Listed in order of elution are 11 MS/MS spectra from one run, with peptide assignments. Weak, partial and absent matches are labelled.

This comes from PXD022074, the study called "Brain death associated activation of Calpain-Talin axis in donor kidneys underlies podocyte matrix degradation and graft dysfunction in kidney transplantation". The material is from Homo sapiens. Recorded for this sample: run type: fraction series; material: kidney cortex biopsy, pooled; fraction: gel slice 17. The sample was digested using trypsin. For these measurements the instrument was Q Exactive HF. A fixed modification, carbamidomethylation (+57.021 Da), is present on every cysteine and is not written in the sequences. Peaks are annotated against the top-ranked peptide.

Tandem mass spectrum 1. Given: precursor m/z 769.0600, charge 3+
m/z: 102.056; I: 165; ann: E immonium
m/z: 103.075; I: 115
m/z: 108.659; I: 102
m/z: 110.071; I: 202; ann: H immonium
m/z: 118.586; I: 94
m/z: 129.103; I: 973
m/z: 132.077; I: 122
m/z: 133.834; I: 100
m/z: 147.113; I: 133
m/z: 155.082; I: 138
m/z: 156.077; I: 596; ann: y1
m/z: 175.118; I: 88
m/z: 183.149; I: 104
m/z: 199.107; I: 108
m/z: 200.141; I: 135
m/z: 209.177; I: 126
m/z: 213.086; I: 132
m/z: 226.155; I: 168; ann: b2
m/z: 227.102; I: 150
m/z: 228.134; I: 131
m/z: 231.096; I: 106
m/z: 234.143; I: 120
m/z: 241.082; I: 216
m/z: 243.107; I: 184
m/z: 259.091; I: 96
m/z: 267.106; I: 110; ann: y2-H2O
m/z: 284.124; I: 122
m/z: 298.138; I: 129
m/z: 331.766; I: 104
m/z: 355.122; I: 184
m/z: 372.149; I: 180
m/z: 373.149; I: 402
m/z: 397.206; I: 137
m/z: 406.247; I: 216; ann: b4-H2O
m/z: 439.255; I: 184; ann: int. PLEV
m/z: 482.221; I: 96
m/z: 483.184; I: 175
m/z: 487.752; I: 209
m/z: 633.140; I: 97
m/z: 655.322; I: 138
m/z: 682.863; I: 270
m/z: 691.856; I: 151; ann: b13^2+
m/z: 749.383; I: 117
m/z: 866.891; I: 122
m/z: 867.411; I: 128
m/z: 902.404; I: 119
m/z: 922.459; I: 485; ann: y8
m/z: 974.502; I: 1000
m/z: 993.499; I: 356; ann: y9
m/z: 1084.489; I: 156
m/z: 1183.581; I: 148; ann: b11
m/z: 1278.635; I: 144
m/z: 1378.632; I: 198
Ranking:
* KPTPDKCAADVKAPLEVAQEH as its M+1 isotope, 0.90
Molecular formula: C99H162N28O33S
Source protein: Pyridoxal phosphate homeostasis protein (PLPBP, O94903)
Protein's organism: Homo sapiens
Residues whose order the peaks leave open: K1-P2, T3-V11, P14-E20

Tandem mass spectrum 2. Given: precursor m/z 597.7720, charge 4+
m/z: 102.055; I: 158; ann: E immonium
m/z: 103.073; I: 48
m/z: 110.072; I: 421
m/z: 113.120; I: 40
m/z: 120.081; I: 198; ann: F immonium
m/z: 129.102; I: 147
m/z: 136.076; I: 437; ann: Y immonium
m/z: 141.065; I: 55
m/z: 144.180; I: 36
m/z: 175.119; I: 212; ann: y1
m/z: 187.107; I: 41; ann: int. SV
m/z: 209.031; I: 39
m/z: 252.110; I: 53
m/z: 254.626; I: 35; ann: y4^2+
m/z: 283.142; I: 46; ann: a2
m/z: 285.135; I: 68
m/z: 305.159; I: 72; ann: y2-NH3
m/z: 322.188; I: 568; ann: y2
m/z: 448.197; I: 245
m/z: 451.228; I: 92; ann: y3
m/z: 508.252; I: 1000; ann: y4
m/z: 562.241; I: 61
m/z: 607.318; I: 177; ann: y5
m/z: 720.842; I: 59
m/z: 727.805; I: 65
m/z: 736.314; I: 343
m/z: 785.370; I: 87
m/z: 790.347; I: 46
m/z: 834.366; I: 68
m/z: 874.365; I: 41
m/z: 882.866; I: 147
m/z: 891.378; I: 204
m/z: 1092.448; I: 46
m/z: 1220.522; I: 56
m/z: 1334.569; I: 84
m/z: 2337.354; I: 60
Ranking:
* YFYNQEESVRFDSDVGEFR as its M+1 isotope, 0.75
* YFYN(+0.98)QEESVRFDSDVGEFR, 0.10
* other, 0.15
Either deamidation, or the instrument picked a heavier isotope.
Source protein: HLA class II histocompatibility antigen, DRB1 beta chain (HLA-DRB1, P01911)
Protein's organism: Homo sapiens

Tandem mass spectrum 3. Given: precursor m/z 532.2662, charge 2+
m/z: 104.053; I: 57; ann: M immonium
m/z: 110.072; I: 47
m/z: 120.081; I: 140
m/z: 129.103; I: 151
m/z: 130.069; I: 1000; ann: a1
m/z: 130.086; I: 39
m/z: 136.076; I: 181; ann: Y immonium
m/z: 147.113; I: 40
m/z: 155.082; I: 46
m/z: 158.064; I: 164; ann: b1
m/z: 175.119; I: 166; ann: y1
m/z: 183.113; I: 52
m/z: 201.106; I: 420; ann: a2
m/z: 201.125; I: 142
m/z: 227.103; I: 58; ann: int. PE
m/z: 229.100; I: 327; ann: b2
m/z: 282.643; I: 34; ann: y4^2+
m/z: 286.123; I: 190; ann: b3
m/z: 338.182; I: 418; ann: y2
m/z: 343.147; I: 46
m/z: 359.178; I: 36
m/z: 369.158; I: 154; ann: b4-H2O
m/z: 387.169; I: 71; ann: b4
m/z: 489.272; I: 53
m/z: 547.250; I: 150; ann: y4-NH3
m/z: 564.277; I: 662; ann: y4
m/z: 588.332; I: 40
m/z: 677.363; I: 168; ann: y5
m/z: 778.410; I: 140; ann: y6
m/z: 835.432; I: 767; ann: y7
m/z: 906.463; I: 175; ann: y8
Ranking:
* (+26.02)-MAGTLPEYR, 0.90
Source protein: Glycine N-acyltransferase (GLYAT, Q6IB77)
Protein's organism: Homo sapiens
Residues whose order the peaks leave open: P6-E7

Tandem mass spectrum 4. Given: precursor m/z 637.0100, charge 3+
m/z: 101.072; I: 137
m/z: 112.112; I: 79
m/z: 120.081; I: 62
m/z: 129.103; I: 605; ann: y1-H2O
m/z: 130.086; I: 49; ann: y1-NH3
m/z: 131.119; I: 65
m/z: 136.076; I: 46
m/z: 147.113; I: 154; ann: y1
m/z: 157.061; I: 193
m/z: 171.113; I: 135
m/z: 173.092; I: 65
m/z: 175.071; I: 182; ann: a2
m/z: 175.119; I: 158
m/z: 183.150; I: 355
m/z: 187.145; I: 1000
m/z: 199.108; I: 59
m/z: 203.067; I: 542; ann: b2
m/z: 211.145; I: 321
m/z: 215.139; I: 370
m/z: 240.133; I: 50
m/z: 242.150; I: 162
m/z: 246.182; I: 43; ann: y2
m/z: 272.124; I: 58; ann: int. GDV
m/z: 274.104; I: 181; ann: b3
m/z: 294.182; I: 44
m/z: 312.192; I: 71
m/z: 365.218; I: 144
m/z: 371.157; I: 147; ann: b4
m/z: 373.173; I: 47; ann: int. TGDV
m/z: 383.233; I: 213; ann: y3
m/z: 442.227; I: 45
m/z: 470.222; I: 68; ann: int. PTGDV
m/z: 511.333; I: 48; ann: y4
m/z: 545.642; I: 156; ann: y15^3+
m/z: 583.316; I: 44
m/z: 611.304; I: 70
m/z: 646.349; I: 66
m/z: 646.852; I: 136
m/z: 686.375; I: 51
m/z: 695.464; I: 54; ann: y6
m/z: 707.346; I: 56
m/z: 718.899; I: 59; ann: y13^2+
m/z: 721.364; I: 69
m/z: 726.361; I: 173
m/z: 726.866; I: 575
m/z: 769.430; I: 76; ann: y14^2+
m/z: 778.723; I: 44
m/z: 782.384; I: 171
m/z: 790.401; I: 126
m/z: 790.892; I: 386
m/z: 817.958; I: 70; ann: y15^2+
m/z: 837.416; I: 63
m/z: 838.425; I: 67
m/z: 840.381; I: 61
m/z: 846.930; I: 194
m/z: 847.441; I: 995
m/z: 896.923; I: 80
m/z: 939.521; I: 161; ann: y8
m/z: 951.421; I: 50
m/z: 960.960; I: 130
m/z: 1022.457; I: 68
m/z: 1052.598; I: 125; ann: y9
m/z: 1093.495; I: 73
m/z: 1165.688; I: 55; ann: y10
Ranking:
* SDAPTGDVLLDEALKHVK as its M+1 isotope, 0.99
Molecular formula: C83H138N22O29
Source protein: Golgi phosphoprotein 3 (GOLPH3, Q9H4A6)
Protein's organism: Homo sapiens
Residues whose order the peaks leave open: S1-D2, G6-V8, D11-E12, A13-L14

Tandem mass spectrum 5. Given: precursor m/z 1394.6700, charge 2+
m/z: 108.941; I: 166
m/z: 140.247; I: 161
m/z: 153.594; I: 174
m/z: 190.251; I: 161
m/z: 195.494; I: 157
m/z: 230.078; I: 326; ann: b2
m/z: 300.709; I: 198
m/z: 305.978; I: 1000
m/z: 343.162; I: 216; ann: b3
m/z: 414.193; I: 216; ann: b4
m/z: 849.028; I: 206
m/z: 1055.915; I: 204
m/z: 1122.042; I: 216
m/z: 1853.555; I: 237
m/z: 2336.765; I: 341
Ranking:
* DNLAQQSFNMEQANYTIQSLKDTK as its M+1 isotope, 0.50
* other, 0.50

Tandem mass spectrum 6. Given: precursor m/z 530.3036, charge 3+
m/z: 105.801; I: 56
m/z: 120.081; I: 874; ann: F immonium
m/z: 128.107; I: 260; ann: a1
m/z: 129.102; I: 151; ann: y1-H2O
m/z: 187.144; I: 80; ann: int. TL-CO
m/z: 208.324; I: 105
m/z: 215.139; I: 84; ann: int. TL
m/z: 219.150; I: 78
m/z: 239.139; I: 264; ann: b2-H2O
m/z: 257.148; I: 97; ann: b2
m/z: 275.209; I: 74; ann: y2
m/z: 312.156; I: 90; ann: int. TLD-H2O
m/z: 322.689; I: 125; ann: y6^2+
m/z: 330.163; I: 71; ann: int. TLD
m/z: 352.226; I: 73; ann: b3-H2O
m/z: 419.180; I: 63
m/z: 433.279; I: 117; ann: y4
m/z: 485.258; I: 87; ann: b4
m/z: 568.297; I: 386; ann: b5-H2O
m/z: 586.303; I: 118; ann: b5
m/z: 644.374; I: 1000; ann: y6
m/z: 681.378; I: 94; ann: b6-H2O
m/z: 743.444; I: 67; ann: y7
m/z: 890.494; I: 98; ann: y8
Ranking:
* (+42.01)-LTLDTIFVPNTGKK, 0.90
Molecular formula: C73H121N17O22
Source protein: Non-selective voltage-gated ion channel VDAC3 (VDAC3, Q9Y277)
Protein's organism: Homo sapiens
Residues whose order the peaks leave open: L1-T2, L3-D4, P9-N10, T11-G12

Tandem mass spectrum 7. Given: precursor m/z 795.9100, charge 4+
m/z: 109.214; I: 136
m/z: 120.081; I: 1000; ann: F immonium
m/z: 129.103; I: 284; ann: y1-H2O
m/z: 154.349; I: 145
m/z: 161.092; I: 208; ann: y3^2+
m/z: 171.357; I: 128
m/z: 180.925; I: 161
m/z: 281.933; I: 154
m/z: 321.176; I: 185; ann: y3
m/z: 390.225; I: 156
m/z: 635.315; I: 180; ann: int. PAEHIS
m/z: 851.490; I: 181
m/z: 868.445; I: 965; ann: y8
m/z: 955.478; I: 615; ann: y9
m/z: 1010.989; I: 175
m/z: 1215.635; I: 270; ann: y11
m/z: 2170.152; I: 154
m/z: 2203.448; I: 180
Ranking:
* STLDTFGKINFLVNN(+0.98)GGGQFLSPAEHISSK as its M+1 isotope, 0.25
* STLDTFGKINFLVNNGGGQFLSPAEHISSK as its M+2 isotope, 0.20
* STLDTFGKIN(+0.98)FLVNNGGGQFLSPAEHISSK as its M+1 isotope, 0.05
* STLDTFGKINFLVN(+0.98)NGGGQFLSPAEHISSK as its M+1 isotope, 0.05
* other, 0.45
Either deamidation, or the instrument picked a heavier isotope.

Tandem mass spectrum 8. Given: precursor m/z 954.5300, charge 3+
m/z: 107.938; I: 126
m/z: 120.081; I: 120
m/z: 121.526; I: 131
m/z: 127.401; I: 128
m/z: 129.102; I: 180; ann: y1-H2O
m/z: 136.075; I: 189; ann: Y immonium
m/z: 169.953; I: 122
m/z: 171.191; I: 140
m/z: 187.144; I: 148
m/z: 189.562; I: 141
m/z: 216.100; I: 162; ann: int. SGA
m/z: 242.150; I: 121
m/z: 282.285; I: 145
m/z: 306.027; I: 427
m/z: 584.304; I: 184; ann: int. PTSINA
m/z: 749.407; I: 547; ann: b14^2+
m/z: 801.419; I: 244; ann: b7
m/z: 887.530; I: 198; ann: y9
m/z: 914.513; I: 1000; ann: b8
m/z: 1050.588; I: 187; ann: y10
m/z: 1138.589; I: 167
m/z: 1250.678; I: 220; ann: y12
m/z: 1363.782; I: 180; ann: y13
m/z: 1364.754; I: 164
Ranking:
* ADRIITMLPTSINAIEAYSGANGILKK as its M+1 isotope, 0.60
* other, 0.40

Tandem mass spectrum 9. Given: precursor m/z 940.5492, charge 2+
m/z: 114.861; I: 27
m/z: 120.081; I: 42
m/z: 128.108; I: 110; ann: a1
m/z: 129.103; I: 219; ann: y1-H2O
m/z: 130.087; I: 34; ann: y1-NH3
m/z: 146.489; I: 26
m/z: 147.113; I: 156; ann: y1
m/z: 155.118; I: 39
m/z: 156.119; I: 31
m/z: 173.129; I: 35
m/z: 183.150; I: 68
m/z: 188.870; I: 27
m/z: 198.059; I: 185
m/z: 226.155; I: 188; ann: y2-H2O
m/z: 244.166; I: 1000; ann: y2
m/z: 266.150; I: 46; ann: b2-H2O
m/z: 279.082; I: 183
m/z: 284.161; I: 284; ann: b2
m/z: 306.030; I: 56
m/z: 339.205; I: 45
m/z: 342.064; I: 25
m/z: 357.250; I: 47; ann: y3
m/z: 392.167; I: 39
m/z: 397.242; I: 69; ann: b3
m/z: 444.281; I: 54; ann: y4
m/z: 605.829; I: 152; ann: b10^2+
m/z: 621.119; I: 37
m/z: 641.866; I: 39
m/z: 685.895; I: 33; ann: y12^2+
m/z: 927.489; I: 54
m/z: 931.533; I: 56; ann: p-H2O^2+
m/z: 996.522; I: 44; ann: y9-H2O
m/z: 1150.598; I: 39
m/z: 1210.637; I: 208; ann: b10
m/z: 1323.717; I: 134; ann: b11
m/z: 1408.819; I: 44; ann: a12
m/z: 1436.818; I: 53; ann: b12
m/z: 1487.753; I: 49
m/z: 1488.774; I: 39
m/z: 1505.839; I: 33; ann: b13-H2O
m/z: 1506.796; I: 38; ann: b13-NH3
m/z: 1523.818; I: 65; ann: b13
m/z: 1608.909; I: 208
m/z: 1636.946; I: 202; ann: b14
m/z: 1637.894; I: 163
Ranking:
* (+42.01)-LQILSLRDNDLISLPK, 0.85
* other, 0.15
Molecular formula: C84H146N22O26
Source protein: Ras suppressor protein 1 (RSU1, Q15404)
Protein's organism: Homo sapiens
Residues whose order the peaks leave open: L1-Q2, S5-D10

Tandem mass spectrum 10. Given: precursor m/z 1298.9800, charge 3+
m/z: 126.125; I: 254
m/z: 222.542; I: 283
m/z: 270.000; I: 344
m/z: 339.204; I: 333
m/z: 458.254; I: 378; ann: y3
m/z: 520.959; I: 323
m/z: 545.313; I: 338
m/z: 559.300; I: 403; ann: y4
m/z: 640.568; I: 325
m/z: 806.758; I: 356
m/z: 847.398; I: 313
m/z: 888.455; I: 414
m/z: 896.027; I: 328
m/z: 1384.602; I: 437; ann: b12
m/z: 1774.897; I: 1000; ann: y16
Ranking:
* GDVICYYGNRGEPDPIVLTPGTYGLSNALLETPWR as its M+1 isotope, 0.40
* GDVICYYGNRGEPDPIVLTPGTYGLSN(+0.98)ALLETPWR, 0.15
* other, 0.45
Either deamidation, or the instrument picked a heavier isotope.

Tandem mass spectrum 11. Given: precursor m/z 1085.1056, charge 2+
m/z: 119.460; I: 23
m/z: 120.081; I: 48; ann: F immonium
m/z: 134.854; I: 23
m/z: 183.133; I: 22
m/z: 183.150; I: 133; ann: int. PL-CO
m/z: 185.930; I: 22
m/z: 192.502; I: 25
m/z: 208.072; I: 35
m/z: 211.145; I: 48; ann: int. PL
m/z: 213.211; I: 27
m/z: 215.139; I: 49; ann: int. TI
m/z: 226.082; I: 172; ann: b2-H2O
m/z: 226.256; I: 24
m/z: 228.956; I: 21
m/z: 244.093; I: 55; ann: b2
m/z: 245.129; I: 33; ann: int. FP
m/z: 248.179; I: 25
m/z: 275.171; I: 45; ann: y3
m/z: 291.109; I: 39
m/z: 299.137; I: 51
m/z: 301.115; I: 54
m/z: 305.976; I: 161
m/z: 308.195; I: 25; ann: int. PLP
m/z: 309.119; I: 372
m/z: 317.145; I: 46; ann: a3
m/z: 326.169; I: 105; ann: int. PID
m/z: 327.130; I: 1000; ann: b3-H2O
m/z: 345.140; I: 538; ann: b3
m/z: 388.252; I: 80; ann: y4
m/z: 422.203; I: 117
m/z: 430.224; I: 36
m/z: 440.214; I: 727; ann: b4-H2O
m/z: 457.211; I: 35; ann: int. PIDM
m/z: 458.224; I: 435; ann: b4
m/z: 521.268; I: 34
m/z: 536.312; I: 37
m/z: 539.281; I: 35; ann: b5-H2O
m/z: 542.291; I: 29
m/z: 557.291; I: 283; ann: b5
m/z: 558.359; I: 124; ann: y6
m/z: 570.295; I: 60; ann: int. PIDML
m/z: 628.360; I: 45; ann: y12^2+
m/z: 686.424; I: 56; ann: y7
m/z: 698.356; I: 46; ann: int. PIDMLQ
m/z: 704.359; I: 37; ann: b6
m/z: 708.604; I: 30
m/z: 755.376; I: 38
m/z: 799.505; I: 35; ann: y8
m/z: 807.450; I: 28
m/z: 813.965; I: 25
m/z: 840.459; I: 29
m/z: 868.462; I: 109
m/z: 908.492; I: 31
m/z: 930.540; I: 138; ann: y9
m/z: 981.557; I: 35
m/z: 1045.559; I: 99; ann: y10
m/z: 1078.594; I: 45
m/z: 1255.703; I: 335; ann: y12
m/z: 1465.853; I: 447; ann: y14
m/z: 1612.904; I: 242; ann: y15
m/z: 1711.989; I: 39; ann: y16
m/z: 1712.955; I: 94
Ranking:
* (+42.01)-NSTIVFPLPIDMLQGIIGAK, 0.90
Molecular formula: C100H165N23O28S
Source protein: Stomatin (STOM, P27105)
Protein's organism: Homo sapiens
Residues whose order the peaks leave open: N1-S2, P7-L8, P9-I10, G15-I16, G18-K20